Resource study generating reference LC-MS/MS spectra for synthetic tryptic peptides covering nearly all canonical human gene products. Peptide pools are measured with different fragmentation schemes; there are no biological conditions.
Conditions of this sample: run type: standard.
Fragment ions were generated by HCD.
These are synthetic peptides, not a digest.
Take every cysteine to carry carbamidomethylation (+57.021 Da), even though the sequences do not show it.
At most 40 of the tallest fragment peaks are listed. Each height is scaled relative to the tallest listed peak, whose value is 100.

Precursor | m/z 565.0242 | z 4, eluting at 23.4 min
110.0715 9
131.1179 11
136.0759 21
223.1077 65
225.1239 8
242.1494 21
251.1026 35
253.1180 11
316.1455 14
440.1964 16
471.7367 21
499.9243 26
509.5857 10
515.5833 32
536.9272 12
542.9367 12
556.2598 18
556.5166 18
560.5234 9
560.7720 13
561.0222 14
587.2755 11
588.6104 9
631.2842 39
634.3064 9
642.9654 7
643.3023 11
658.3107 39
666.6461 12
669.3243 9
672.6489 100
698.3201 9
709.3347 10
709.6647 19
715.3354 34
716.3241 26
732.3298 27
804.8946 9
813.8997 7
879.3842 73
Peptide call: LQDQLDHRGDHPLTPGSHYA
Probability correct: 0.90
Alternative assignments: none found
PTMs: none
Chemical formula: C97H145N31O32
Monoisotopic mass: 2256.0672 Da
Error: +0.2 ppm
Bond coverage: 8 of 19
Neutral mass: 2256.068 Da
Peak identities:
110.0715 9 imm(H)
131.1179 11 n/a
136.0759 21 imm(Y)
223.1077 65 n/a
225.1239 8 b2-17
242.1494 21 b2
251.1026 35 n/a
253.1180 11 y2
316.1455 14 y6^2
440.1964 16 n/a
471.7367 21 y9^2
499.9243 26 n/a
509.5857 10 n/a
515.5833 32 y14^3
536.9272 12 n/a
542.9367 12 b14^3
556.2598 18 n/a
556.5166 18 n/a
560.5234 9 precursor-18^4
560.7720 13 precursor-17^4
561.0222 14 precursor-17^4 13C
587.2755 11 n/a
588.6104 9 n/a
631.2842 39 y6
634.3064 9 y17^3
642.9654 7 n/a
643.3023 11 n/a
658.3107 39 b11^2
666.6461 12 n/a
669.3243 9 n/a
672.6489 100 y18^3
698.3201 9 b12-17^2
709.3347 10 n/a
709.6647 19 n/a
715.3354 34 y19^3
716.3241 26 n/a
732.3298 27 y7
804.8946 9 b14-18^2
813.8997 7 b14^2
879.3842 73 n/a